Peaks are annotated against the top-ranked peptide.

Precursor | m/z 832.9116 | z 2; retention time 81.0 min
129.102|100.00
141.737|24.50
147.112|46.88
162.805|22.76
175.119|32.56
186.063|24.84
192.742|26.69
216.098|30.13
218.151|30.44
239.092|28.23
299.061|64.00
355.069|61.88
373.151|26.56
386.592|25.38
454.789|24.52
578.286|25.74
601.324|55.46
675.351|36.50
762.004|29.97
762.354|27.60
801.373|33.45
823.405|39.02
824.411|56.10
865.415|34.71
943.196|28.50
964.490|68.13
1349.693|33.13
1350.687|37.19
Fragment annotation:
147.112 y1 +K
218.151 y2 +A
964.490 y8
1349.693 y12
675.351 y12^2
373.151 b3 +WEG
129.102 y1-H2O
1350.687 y12+i
Likeliest peptide: WEGAEKVELFEEAK (0.90)
Mods: none | Monoisotopic mass: 1663.8094 Da | Mass error: -0.4 ppm | Bonds covered: 5 of 13 | Species: Bacillus atrophaeus | Order not fixed by the main ion series: W1-E2, A4-K6, V7-E12

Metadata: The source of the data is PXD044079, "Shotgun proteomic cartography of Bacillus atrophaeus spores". The sample analysed here came from Bacillus atrophaeus ATCC 9372. Recorded for this sample: strain: ATCC 9372; material: spores; extract: SDS-PAGE single band, trypsin digest. Enzyme used for proteolysis: trypsin. Spectrometer: Q Exactive HF.